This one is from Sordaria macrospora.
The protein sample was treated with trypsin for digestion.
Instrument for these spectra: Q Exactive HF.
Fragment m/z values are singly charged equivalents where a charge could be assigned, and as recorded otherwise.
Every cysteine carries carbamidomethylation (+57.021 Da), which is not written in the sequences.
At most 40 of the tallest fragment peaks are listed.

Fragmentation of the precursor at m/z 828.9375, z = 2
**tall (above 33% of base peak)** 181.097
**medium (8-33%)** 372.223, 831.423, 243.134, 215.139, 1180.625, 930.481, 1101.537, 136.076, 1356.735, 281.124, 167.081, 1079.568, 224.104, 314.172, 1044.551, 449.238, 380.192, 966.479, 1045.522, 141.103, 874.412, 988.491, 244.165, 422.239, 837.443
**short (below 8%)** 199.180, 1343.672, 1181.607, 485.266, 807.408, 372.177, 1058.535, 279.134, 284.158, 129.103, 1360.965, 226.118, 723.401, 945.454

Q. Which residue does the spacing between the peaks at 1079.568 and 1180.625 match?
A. The step is 101.057; threonine (T) has residue mass 101.048 and matches it.

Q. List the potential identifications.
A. {"ELAYTLENSTLFQK": "90%"}

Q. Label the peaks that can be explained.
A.
b2 243.134
a2 215.139
y10 1180.625
Y immonium 136.076
y9 1079.568
b3 314.172
int LAYT 449.238
y8 966.479
y3 422.239
y7 837.443
y11 1343.672
y1-H2O 129.103
y6 723.401

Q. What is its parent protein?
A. Glutamate dehydrogenase (SMACR_07546, A0A8S9A0U9), residues 16 to 29.